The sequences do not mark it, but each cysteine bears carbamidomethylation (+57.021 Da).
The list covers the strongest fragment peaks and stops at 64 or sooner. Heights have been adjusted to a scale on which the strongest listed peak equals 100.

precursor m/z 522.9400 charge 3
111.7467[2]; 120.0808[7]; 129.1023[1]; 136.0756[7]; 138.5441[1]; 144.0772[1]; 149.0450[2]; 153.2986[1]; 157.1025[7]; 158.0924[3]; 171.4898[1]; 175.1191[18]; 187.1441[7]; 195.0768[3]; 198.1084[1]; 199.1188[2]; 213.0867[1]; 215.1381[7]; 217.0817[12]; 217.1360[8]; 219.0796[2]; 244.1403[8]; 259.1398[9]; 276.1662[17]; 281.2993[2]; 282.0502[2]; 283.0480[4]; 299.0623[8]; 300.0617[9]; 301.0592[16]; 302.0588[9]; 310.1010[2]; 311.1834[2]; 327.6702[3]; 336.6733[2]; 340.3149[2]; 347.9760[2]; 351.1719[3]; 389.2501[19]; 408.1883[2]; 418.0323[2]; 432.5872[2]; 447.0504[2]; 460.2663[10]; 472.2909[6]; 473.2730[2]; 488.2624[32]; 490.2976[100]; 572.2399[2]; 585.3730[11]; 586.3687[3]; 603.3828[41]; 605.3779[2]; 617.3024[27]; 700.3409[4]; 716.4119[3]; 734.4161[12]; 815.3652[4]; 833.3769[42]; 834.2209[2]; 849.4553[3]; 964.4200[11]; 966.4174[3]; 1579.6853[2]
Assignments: y4 at 490.30; b7 at 833.38; y5 at 603.38; b4 at 488.26; b5 at 617.30; y3 at 389.25; y1 at 175.12; y2 at 276.17; internal TD at 217.08; y6 at 734.42; b8 at 964.42; y5-H2O at 585.37; a4 at 460.27; y2-NH3 at 259.14; b2 at 244.14; internal LT at 215.14; internal LT-CO at 187.14; Imm-F at 120.08; y4-H2O at 472.29; b6-H2O at 700.34; b7-H2O at 815.37; y1-NH3 at 158.09; y7 at 849.46; y6-H2O at 716.41; b7-H2O(2+) at 408.19; y4-NH3 at 473.27
Ranked matches: {"RSPFETDMLTLTR": 0.90}
Modifications: none
Calculated mass: 1565.7872 Da
Share of listed intensity explained: 77%
Protein: Fructose-1,6-bisphosphatase isozyme 2 (FBP2, O00757)
Species: Homo sapiens
Measured neutral mass: 1565.798 Da
Order not shown by the fragments: R1-S2, P3-F4

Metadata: The sample was obtained from Homo sapiens. Spectra were acquired by HCD fragmentation.